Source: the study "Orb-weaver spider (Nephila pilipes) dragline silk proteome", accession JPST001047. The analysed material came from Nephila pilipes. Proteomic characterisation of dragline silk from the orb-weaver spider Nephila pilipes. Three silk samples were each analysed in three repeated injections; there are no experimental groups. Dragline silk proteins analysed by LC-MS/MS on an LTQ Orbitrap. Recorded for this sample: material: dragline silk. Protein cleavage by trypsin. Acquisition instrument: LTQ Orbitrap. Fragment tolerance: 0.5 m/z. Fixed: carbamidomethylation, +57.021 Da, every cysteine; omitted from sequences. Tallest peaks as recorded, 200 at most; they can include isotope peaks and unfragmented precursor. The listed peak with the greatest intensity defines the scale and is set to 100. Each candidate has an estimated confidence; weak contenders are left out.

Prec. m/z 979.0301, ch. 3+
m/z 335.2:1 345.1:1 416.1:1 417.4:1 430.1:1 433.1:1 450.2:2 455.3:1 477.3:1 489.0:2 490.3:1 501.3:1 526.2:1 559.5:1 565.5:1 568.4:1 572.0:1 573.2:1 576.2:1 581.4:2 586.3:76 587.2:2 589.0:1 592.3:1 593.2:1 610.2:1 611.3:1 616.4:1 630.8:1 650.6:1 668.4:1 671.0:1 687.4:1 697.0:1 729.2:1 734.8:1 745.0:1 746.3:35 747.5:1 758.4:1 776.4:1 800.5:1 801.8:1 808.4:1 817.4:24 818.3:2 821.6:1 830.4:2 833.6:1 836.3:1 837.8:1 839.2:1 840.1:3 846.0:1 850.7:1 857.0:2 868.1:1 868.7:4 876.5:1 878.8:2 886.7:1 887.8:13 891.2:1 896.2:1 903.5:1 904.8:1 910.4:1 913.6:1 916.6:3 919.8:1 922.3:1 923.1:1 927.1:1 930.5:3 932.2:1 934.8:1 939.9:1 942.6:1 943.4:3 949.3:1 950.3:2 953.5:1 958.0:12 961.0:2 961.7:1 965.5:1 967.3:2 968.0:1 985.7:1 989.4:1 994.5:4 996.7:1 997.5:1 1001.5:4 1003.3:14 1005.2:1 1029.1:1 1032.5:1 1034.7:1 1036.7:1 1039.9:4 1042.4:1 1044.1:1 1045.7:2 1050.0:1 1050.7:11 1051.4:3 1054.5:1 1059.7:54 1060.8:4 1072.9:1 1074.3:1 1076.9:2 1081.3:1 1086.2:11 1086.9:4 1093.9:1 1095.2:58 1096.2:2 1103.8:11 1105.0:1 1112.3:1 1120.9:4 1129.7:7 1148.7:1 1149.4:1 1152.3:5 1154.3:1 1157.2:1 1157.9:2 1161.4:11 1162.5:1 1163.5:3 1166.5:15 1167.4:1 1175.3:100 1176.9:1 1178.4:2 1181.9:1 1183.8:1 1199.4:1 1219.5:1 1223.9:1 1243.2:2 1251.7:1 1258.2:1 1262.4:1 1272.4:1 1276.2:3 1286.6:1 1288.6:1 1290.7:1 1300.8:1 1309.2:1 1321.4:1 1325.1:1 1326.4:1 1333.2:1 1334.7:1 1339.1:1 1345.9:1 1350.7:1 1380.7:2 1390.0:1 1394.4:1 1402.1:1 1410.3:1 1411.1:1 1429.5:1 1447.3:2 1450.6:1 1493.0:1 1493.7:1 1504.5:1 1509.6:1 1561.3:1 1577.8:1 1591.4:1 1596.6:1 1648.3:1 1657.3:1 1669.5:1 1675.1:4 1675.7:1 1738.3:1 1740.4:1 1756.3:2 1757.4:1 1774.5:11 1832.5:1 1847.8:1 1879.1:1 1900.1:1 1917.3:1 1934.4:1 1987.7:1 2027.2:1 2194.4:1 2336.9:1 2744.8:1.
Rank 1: NN[Deamidated]GYCSCSCN[Deamidated]GGGGGGNVCAIACPPGCR [85%]; alternatively N[Deamidated]NGYCSCSCN[Deamidated]GGGGGGNVCAIACPPGCR [10%]
Too few site-determining ions to place the modification firmly.
Elemental formula: C110H171N39O44S6; Explained intensity: 70%; Cleavages seen: 11 of 27; Precursor neutral mass: 2934.068 Da; Residues the ladder does not order: N1-C5, S6-C7, S8-C9, N10-G11, G12-V18, P25-R28
Annotation for the leading candidate: 489.0 [y(4)], 586.3 [y(5)], 746.3 [y(6)], 817.4 [y(7)], 930.5 [y(8)], 1001.5 [y(9)], 1161.4 [y(10)], 830.4 [y(17)++], 916.6 [y(19)++], 1039.9 [y(21)++], 1163.5 [y(23)++], 1276.2 [b(11)], 1774.5 [b(18)], 887.8 [b(18)++], 1003.3 [b(20)++], 1059.7 [b(21)++], 1095.2 [b(22)++], 1175.3 [b(23)++], 840.1 [b(7)-NH3], 1086.2 [b(9)-H2O], 994.5 [b(20)-H2O++], 1050.7 [b(21)-H2O++], 1166.5 [b(23)-H2O++], 587.2 [y(5) iso1], 747.5 [y(6) iso1], 818.3 [y(7) iso1], 1162.5 [y(10) iso1]